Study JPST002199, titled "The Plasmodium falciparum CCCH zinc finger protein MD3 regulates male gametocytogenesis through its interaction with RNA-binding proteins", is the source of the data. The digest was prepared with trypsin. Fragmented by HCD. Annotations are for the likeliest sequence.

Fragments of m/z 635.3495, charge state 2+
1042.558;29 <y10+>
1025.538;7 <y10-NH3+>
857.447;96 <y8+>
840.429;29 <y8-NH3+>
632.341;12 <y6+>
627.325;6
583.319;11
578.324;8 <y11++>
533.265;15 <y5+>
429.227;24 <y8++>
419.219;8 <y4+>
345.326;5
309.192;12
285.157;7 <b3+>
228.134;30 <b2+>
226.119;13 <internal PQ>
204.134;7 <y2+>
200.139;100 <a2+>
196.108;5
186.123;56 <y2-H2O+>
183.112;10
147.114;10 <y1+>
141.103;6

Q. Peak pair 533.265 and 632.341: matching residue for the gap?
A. Observed 99.076, residue mass 99.068, matched to valine (V).

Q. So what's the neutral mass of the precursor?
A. The value is 1268.684 Da, the product of (m/z − 1.00728) and 2.

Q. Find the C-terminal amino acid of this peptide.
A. Lysine [K].

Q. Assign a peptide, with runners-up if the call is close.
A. NIGKPQVNTNGK
Est. probability: 99%